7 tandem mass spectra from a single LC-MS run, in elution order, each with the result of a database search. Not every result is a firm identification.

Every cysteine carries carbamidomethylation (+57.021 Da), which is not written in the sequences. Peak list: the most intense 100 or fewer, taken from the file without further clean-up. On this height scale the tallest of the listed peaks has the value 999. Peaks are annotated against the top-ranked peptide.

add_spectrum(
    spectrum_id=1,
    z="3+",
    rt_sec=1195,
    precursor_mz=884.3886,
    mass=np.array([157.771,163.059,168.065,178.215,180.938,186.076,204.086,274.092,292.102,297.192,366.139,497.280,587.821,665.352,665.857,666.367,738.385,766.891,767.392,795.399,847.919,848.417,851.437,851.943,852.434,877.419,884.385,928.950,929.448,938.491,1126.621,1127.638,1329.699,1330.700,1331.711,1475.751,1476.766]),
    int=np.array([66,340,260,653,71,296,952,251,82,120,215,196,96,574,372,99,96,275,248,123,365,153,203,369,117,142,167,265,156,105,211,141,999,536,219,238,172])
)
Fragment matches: none
Best hit: no confident match

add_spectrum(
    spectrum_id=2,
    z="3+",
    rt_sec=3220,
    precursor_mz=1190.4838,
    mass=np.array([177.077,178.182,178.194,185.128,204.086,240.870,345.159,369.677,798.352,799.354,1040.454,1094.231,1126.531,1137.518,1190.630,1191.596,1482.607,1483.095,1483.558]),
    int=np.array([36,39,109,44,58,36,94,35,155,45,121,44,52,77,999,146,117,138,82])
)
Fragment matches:
798.352,y7
1040.454,y10 +GAN
1482.607,y28 2+
185.128,b2 +AI
345.159,b3 +C
799.354,y7 isotope
Best hit: AICTCPSGYTGPACSQDVDECSLGANPCEHAGK, 60% / something unlisted, 40%

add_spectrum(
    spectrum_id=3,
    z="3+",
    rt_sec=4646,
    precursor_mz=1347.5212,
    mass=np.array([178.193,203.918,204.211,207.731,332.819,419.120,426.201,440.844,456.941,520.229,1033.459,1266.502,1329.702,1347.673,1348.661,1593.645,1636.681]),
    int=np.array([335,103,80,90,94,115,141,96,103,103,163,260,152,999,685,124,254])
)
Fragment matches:
520.229,y4
1266.502,y10
1636.681,y13 +PCL
426.201,b4
419.120,internal CEE
Best hit: [-17.0265]-QNTVCEECPDGTYSDEANHVDPCLPCTVCEDTER, 60% / something unlisted, 40%

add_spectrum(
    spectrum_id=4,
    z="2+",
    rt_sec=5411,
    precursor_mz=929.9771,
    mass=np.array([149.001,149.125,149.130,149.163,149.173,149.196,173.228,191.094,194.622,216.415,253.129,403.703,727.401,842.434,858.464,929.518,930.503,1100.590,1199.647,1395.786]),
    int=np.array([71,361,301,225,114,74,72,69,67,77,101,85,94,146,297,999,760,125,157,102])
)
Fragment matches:
858.464,y9
1100.590,y11 +IE
1199.647,y12 +V
1395.786,y14 +PV
Best hit: YDANPVVIEPSSVLNGGK, 60% / something unlisted, 40%

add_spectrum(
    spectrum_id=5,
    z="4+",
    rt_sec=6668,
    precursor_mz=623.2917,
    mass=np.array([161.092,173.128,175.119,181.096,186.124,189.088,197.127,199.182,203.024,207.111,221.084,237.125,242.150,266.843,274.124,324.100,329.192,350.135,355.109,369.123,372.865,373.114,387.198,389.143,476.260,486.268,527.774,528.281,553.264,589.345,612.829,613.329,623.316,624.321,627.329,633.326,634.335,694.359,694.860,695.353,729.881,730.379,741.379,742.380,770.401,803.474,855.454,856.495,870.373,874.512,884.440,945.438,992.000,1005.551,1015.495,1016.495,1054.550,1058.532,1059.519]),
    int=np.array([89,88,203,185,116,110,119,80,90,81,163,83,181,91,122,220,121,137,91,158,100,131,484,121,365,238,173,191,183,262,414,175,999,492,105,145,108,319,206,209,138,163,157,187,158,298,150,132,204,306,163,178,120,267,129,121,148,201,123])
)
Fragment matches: none
Best hit: no reliable match
Several fragments fit a peptide of similar m/z: AAVMATLLFPGR, 2+, precursor 623.85. Ions: y1 175.119, b3 242.150, y3 329.192, y4 476.260, y5 589.345, y7 803.474, y8 874.512, y9 1005.551

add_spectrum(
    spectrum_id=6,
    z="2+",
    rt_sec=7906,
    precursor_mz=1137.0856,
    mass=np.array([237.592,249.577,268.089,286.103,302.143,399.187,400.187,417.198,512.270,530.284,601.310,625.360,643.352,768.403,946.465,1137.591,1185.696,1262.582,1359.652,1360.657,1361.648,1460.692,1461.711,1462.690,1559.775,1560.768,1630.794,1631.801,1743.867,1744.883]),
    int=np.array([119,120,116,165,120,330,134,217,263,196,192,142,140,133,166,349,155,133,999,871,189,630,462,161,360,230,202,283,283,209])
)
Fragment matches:
946.465,y9
1262.582,y12 +ANM
1359.652,y13 +P
1460.692,y14 +T
1559.775,y15 +V
1630.794,y16 +A
1743.867,y17 +L
417.198,b4
530.284,b5 +I
643.352,b6 +L
286.103,b3-H2O
399.187,b4-H2O
512.270,b5-H2O
625.360,b6-H2O
400.187,b4-H2O isotope
1360.657,y13 isotope
1560.768,y15 isotope
1631.801,y16 isotope
1744.883,y17 isotope
Best hit: ESSLILAVTPANMDLANSDALK, 90%
Elemental formula: C97H165N25O35S | Mass error: -2.4 ppm | Backbone bonds with an ion: 8 of 21 | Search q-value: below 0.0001 | Source protein: Dynamin-2 (DNM2, P50570)

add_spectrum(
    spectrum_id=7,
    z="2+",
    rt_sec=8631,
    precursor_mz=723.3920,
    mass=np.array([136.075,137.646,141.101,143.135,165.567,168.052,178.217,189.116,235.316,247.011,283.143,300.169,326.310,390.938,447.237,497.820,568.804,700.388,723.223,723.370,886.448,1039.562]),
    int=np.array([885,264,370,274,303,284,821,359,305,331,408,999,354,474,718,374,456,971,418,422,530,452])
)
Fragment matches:
700.388,y6
300.169,b2 +LW
447.237,b3 +F
Best hit: LWFLWPDDILK, 90%
Elemental formula: C74H104N14O16 | Mass error: -4.2 ppm | Backbone bonds with an ion: 3 of 10 | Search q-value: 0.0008 | Source protein: Bridge-like lipid transfer protein family member 1 (BLTP1, Q2LD37)

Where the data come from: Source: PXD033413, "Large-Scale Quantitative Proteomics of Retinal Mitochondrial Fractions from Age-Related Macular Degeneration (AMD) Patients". Organism(s): Homo sapiens. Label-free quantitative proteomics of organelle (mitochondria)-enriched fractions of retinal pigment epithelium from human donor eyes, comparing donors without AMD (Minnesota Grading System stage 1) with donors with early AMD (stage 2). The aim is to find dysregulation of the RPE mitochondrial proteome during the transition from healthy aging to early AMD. Conditions of this sample: material: retinal pigment epithelium, organelle-enriched fraction; clinical group: early AMD (Minnesota Grading System stage 2). Digestion was done with trypsin. Acquisition was done on Orbitrap Fusion Lumos.